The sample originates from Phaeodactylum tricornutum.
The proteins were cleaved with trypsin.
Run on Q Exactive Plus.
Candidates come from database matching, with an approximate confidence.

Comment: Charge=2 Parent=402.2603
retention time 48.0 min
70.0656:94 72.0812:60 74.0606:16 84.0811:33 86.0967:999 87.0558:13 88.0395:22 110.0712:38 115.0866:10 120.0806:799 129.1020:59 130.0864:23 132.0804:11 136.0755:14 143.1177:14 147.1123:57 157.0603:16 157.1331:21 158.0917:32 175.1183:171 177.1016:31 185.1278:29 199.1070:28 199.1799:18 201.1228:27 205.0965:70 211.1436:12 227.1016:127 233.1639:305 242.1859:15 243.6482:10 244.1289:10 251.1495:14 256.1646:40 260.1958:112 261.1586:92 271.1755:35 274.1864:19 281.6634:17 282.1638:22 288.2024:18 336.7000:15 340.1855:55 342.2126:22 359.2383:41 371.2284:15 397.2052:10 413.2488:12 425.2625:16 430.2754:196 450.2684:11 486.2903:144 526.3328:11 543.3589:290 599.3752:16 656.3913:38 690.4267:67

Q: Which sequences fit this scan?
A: LFIAALR
Confidence: 99%

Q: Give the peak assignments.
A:
* 175.1183 = y1
* 288.2024 = y2
* 359.2383 = y3
* 430.2754 = y4
* 543.3589 = y5
* 690.4267 = y6
* 261.1586 = b2
* 158.0917 = y1-NH3
* 271.1755 = y2-NH3
* 342.2126 = y3-NH3
* 413.2488 = y4-NH3
* 526.3328 = y5-NH3
* 233.1639 = a2
* 157.1331 = internal-IA-CO
* 185.1278 = internal-IA
* 256.1646 = internal-IAA
* 86.0967 = L/I immonium
* 120.0806 = F immonium

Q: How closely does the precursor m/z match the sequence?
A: From the calculated m/z, 402.2605, an error of -0.6 ppm follows.

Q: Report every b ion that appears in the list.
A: b2.

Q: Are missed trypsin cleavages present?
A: Missed cleavages: none.